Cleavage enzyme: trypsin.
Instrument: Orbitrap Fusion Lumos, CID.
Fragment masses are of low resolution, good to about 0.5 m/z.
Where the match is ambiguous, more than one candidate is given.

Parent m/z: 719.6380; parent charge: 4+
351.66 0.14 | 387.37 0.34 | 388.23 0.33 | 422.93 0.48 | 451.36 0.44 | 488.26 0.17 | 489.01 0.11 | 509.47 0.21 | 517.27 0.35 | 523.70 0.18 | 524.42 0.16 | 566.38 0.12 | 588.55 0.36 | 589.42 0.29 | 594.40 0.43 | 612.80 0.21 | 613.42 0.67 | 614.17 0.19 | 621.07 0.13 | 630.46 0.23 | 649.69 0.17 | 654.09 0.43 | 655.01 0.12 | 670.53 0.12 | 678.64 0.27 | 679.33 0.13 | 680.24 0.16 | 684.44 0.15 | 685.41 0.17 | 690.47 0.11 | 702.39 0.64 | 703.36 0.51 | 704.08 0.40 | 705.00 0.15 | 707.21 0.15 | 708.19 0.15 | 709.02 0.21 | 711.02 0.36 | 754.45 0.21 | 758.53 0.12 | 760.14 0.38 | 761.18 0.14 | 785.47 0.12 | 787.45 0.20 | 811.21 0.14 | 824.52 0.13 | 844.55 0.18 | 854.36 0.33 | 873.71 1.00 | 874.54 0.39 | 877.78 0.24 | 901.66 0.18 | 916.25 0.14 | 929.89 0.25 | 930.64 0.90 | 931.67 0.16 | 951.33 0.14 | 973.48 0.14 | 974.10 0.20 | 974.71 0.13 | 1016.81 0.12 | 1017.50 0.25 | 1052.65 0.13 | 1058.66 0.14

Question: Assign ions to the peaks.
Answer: 873.71 [b14 2+ or y8]; 930.64 [y9]; 702.39 [b4]; 760.14 [b12 2+]; 517.27 [y5]; 1017.50 [y10]; 630.46 [y6]; 509.47 [y10 2+]; 844.55 [b6]; 685.41 [b4-NH3]; 931.67 [y9 M+1]; 684.44 [b4-H2O]; 973.48 [b16 2+]; 951.33 [y18 2+]; 679.33 [y13 2+]; 758.53 [y7]; 1016.81 [y19 2+]; 785.47 [y15 2+]

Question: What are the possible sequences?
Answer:
1. [TMTpro]-NAVLAAMAEMVLQVLSGDQLEAAAR (prob. 0.99)

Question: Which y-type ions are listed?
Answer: y5, y6, y7, y9, y10, y13, y15, y18 and y19.

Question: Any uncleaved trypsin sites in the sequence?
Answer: No missed sites.